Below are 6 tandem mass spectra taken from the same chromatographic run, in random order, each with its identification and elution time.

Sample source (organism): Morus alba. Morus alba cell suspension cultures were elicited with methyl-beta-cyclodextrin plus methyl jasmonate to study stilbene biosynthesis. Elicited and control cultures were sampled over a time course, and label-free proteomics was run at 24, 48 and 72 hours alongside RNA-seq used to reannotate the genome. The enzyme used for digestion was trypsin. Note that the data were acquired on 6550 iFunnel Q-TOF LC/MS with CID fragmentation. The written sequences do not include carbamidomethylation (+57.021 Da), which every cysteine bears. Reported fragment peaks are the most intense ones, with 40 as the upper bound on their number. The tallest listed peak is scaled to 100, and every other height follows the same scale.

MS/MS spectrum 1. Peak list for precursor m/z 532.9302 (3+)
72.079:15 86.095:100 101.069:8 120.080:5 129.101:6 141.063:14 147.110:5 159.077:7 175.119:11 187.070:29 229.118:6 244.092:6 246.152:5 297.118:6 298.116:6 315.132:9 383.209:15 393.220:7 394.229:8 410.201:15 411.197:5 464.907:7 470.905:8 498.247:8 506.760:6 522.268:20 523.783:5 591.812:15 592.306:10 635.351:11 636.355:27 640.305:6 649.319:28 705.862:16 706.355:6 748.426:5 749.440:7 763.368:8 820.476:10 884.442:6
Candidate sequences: {"ADIDGLQQELMHAR": "firm, 99%"}
Annotation: 175.119 y1+, 246.152 y2+, 383.209 y3+, 884.442 y7+, 506.760 y8++, 591.812 y10++, 649.319 y11++, 705.862 y12++, 763.368 y13++, 187.070 b2+, 498.247 y8-NH3++, 640.305 y11-H2O++, 159.077 a2+, 229.118 internal-DI, 86.095 imm. L/I
Elution time: 58.4 minutes

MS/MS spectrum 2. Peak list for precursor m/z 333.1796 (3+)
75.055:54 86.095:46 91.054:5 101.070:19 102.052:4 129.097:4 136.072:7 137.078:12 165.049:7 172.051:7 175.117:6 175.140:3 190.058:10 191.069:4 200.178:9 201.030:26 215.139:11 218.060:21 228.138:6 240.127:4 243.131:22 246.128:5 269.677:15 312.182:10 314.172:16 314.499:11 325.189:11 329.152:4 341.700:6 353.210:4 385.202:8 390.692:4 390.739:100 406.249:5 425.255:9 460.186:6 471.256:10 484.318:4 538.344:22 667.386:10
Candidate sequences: {"GCIELLHR": "firm, 99%"}
Annotation: 175.117 y1+, 312.182 y2+, 425.255 y3+, 538.344 y4+, 269.677 y4++, 667.386 y5+, 390.739 y6++, 314.172 y7+++, 218.060 b2+, 460.186 b4+, 325.189 y5-H2O++, 215.139 internal-IE-CO, 243.131 internal-IE, 86.095 imm. L/I
Elution time: 36.0 minutes

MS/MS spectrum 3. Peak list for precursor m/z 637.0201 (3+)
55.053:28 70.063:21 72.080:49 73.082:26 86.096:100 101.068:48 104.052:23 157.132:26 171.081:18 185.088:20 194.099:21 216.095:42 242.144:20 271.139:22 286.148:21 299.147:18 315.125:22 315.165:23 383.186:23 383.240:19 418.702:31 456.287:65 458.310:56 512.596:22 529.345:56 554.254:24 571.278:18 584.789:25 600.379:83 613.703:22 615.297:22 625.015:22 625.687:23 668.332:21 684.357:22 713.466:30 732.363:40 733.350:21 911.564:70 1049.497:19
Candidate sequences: {"NTVNAALQADPTLAAGLIR": "firm, 99%"}
Annotation: 458.310 y4+, 529.345 y5+, 600.379 y6+, 713.466 y7+, 911.564 y9+, 456.287 y9++, 216.095 b2+, 315.165 b3+, 571.278 b6+, 684.357 b7+, 554.254 b6-NH3+, 70.063 imm. P, 72.080 imm. V, 86.096 imm. L/I
Elution time: 74.0 minutes

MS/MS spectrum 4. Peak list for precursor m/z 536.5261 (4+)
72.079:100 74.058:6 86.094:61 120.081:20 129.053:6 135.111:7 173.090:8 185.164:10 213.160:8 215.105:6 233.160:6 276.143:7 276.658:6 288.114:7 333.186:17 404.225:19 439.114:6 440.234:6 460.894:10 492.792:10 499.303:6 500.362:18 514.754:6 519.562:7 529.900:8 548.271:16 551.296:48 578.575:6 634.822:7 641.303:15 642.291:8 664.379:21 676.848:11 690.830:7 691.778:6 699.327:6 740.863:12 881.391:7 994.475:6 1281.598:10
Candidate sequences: {"VITDHGEEITADVVLFATGR": "good, 90%"}
Annotation: 333.186 y3+, 404.225 y4+, 551.296 y5+, 664.379 y6+, 213.160 b2+, 881.391 b8+, 994.475 b9+, 548.271 b10++, 1281.598 b12+, 641.303 b12++, 690.830 b13++, 185.164 a2+, 173.090 internal-TA, 72.079 imm. V, 86.094 imm. L/I, 120.081 imm. F
Elution time: 82.2 minutes

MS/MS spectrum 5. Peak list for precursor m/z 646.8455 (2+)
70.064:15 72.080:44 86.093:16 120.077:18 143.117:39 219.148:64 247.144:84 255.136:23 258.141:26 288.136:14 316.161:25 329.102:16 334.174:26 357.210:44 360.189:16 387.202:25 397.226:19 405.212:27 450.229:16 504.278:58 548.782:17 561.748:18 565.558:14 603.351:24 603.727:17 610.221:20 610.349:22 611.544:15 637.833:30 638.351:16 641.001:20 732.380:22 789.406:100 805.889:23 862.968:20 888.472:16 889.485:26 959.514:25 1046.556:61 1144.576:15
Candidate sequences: {"VFSAVGEVTEVR": "firm, 99%"}
Annotation: 603.351 y5+, 732.380 y6+, 888.472 y8+, 959.514 y9+, 1046.556 y10+, 247.144 b2+, 334.174 b3+, 405.212 b4+, 504.278 b5+, 789.406 b8+, 316.161 b3-H2O+, 387.202 b4-H2O+, 219.148 a2+, 637.833 p-H2O++, 72.080 imm. V, 120.077 imm. F
Elution time: 51.2 minutes

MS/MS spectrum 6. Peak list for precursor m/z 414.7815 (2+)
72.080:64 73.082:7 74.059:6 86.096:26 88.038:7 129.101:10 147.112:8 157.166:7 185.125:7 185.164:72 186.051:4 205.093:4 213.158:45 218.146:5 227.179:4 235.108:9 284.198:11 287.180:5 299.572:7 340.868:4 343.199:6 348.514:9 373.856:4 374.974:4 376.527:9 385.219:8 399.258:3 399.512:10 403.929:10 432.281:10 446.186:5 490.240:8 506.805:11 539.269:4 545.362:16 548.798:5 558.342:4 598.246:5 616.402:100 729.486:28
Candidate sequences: {"VLALTLAK": "firm, 99%"}
Annotation: 147.112 y1+, 218.146 y2+, 432.281 y4+, 545.362 y5+, 616.402 y6+, 729.486 y7+, 213.158 b2+, 284.198 b3+, 129.101 y1-H2O+, 185.164 a2+, 399.258 internal-LALT, 72.080 imm. V, 74.059 imm. T, 86.096 imm. L/I, 73.082 imm. V isotope
Elution time: 51.8 minutes